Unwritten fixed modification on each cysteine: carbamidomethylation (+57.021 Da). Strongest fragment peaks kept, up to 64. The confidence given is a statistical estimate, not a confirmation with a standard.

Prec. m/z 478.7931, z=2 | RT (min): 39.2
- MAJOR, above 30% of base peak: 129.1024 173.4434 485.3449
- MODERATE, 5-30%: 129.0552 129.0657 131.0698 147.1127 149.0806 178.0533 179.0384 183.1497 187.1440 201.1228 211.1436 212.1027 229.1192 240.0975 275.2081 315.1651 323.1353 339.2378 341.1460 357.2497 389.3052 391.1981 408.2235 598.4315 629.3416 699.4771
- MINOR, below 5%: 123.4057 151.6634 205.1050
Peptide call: EQTIPLKK (0.99)
PTMs: none
Formula: C43H77N11O13
Calculated monoisotopic mass: 955.5702 Da
Error: +1.5 ppm
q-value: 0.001
Protein: HAUS augmin-like complex subunit 1 (Haus1, Q8BHX1)
Fragment annotation:
| m/z | ion |
|---|---|
| 129.1024 | y1-H2O |
| 147.1127 | y1 |
| 183.1497 | internal-IP-CO |
| 211.1436 | internal-IP |
| 240.0975 | b2-H2O |
| 275.2081 | y2 |
| 339.2378 | internal-PLK |
| 341.1460 | b3-H2O |
| 485.3449 | y4 |
| 598.4315 | y5 |
| 699.4771 | y6 |

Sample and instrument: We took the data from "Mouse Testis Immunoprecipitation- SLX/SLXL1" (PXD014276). The material is from Mus musculus. Sample details: material: testis lysate; treatment: SLX/SLXL1 antibody immunoprecipitation. The proteins had been digested by trypsin. The technique used to fragment the peptides was HCD.